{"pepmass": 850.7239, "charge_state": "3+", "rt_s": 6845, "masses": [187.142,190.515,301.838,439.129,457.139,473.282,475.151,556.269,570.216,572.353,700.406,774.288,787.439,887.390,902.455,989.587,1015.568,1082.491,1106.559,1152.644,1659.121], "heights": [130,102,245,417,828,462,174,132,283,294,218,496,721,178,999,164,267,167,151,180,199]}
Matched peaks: 902.46 y9; 457.14 b4-18; 787.44 y8; 774.29 b7; 473.28 y4; 572.35 y5; 570.22 b5-18; 1015.57 y10; 700.41 y7; 887.39 b8; 475.15 b4
Match: C[Pyro-carbamidomethyl]ETTLDALLM[Oxidation]DGDTLDSGAVANLR [doubtful]
Precursor neutral mass: 2549.150 Da

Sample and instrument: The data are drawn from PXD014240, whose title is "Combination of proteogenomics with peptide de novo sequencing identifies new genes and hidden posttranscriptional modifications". Derived from Sordaria macrospora. Conditions of this sample: strain: R19027 (wild type); genotype: wild type; genome: PRJNA391581; material: mycelium; time: 7 days; medium: BMM liquid medium; method: trypsin digestion, pH 8. Digestion protease: trypsin.